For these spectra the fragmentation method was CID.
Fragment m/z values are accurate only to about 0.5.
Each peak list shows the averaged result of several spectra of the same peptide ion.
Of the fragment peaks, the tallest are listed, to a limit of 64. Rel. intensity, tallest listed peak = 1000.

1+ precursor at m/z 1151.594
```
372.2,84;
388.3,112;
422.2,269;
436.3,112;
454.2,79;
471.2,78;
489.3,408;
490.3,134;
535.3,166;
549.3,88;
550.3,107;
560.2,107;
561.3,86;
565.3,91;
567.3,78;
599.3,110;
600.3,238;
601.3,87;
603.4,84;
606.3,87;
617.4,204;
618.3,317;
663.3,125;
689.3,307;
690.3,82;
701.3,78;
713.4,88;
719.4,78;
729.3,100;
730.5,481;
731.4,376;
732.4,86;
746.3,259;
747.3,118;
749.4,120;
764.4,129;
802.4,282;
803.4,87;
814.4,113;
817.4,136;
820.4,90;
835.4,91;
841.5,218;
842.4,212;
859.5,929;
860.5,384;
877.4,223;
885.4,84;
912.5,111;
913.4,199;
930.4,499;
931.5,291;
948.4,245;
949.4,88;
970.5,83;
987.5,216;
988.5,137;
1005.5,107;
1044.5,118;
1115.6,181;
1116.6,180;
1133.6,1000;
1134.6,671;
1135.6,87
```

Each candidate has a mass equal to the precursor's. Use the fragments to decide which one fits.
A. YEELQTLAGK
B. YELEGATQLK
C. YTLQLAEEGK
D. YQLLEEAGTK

YEELQTLAGK, candidate A.

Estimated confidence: confident, 99%
Explained peaks: precursor-H2O+ (1133.6) | y8+ (859.5) | b8-H2O+ (930.4) | y7+ (730.5) | y5+ (489.3) | y8+ isotope (860.5) | b8-H2O+ isotope (931.5) | b3+ (422.2) | b6-H2O+ (746.3) | b8+ (948.4) | b7+ (877.4) | y8-H2O+ (841.5) | b9-H2O+ (987.5) | y6+ (617.4) | b4+ (535.3) | y5+ isotope (490.3) | b6+ (764.4) | b5+ (663.3) | b6-H2O+ isotope (747.3) | y4+ (388.3) | b9+ (1005.5) | b8+ isotope (949.4) | y9-H2O+ (970.5)